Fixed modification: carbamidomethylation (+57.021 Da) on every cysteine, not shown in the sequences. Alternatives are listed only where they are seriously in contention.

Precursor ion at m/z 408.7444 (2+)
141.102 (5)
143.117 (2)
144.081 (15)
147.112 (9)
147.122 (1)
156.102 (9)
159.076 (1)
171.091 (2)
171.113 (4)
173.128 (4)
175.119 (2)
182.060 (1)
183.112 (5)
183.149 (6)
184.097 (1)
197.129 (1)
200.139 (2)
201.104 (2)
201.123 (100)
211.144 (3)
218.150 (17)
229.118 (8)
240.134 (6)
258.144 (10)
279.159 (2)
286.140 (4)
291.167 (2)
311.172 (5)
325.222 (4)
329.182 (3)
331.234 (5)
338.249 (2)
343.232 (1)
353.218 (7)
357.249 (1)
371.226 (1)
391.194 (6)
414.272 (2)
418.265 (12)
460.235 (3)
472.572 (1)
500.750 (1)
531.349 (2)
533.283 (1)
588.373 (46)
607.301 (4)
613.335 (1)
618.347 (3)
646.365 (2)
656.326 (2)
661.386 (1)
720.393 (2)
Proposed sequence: DIGISIAK
P(correct): 0.98
Other candidates: n/a
Modifications: none
Chemical formula: C36H65N9O12
Explained intensity: 65%
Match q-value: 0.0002
Ions assigned: 143.117 (int(IG-CO)); 147.112 (y1); 171.113 (int(IG)); 200.139 (y2-H2O); 201.123 (a2); 218.150 (y2); 229.118 (b2); 258.144 (a3); 286.140 (b3); 331.234 (y3); 371.226 (int(IGIS)); 418.265 (y4); 531.349 (y5); 588.373 (y6)

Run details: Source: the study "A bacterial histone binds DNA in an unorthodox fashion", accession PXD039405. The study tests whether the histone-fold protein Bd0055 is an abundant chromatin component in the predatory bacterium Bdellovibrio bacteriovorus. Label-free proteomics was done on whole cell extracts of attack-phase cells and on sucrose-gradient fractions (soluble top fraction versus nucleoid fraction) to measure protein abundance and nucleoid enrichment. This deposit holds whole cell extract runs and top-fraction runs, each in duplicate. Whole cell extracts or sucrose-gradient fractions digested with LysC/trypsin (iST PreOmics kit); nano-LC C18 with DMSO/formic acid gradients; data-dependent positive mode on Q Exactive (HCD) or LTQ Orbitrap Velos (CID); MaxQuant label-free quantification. Experimental condition: organism: Bdellovibrio bacteriovorus; material: cells; extract: whole cell extract; method: Q Exactive, HCD, 120 min gradient. The peptides result from digestion with trypsin. Ion dissociation was performed by HCD.